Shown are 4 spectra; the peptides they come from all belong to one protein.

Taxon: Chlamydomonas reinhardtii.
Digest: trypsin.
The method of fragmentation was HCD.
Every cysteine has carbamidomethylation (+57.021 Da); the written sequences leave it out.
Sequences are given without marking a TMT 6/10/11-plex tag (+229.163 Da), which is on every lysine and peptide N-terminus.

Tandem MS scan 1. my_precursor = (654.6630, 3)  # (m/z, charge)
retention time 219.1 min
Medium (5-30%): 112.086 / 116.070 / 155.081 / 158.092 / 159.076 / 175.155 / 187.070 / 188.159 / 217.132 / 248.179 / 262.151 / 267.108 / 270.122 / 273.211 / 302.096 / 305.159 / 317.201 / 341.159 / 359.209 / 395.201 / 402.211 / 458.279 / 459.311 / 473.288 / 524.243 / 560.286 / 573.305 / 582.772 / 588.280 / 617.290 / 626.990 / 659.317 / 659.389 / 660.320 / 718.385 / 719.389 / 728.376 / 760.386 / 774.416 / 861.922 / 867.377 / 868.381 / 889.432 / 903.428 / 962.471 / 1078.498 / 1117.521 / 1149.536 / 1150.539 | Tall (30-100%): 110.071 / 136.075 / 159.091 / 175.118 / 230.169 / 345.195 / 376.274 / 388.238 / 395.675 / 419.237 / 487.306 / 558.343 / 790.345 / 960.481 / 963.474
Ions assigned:
y1 +R 175.118
y3 +GY 395.201
y4 +E 524.243
y6 +HE 790.345
y6 2+ 395.675
y7 +L 903.428
y9 +DV 1117.521
b1 +S 317.201
b2 +A 388.238
b3 +V 487.306
b4 +A 558.343
b5 +T 659.389
b6 +D 774.416
b8 +AD 960.481
y1-NH3 158.092
a3 459.311
internal DA-CO 159.076
internal DA 187.070
internal HE 267.108
internal DAD 302.096
imm. H 110.071
imm. R-NH3 112.086
imm. Y 136.075
cleaved tag 230.169
Suggested sequence: SAVATDADVLHEEGYR
Probability correct: 0.99

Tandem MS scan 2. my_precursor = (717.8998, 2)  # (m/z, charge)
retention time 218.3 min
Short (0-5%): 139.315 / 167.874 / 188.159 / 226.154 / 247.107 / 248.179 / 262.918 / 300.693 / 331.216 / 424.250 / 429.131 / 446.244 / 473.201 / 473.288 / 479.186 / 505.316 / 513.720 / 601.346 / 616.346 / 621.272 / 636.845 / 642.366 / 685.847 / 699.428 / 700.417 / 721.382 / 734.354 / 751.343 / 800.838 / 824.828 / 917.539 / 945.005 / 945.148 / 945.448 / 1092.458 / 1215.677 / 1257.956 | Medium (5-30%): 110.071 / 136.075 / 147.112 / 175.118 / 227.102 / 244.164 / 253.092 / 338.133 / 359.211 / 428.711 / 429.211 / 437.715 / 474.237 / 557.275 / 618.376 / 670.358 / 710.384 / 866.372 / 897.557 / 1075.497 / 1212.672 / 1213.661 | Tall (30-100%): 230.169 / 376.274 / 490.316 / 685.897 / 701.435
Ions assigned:
y1 +K 376.274
y2 +E 505.316
y4 +PV 701.435
b1 +E 359.211
b2 +D 474.237
b3 +M(+15.99) 621.272
b4 +L 734.354
y6-CH4SO 897.557
b3-CH4SO 557.275
b4-CH4SO 670.358
a1 331.216
a2 446.244
parent-CH4SO 2+ 685.897
internal DM(+15.99)LP 473.201
cleaved tag 230.169
Suggested sequence: EDM(+15.99)LPVEK
Probability correct: 0.99

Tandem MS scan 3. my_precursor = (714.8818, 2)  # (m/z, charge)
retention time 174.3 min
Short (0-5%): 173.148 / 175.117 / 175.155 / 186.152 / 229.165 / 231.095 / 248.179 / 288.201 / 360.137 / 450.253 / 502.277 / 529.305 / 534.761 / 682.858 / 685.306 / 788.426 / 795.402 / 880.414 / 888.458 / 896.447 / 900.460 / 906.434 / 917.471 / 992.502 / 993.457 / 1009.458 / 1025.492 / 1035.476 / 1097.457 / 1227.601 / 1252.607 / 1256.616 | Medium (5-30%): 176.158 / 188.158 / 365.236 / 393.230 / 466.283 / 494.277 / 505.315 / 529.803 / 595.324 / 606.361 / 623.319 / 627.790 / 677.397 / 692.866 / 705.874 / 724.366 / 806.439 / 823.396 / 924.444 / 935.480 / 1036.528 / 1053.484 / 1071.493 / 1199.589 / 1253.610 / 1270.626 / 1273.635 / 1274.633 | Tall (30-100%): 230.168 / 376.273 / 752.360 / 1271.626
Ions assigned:
y1 +K 376.273
y2 +E 505.315
y3 +T 606.361
y4 +A 677.397
y5 +E 806.439
y6 +E 935.480
y7 +T 1036.528
b1 +Y 393.230
b2 +T 494.277
b3 +E 623.319
b4 +E 752.360
b5 +A 823.396
b6 +T 924.444
b7 +E 1053.484
y5-H2O 788.426
y6-H2O 917.471
b6-H2O 906.434
b7-H2O 1035.476
a1 365.236
a2 466.283
a3 595.324
a4 724.366
a5 795.402
a6 896.447
a7 1025.492
parent-H2O 2+ 705.874
internal TE 231.095
internal TEE 360.137
cleaved tag 230.168
Suggested sequence: YTEEATEK
Probability correct: 0.99

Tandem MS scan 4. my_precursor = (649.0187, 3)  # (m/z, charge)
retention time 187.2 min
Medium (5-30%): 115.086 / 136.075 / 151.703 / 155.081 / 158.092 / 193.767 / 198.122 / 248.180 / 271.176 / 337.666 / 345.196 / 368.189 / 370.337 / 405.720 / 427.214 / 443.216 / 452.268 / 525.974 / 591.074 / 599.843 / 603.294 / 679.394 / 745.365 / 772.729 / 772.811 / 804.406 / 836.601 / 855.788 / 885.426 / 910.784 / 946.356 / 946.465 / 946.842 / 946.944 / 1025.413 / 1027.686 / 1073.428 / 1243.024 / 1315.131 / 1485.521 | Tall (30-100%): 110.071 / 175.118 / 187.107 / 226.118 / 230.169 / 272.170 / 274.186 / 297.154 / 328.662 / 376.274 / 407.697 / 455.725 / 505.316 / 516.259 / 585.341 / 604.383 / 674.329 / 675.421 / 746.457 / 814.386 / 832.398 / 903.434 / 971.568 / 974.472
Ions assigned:
y1 +K 376.274
y2 +E 505.316
y3 +V 604.383
y4 +A 675.421
y5 +A 746.457
y7 +PQ 971.568
b3 +GND 516.259
b4 +S 603.294
b5 +A 674.329
b6 +A 745.365
b7 +S 832.398
b8 +A 903.434
b9 +A 974.472
b7-H2O 814.386
b8-H2O 885.426
a7 804.406
internal APQ 297.154
internal AAPQ 368.189
cleaved tag 230.169
Suggested sequence: GNDSAASAAPQAAVEK
Probability correct: 0.99

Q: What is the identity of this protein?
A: MIR domain-containing protein (CHLRE_16g665450v5, A0A2K3CTW4).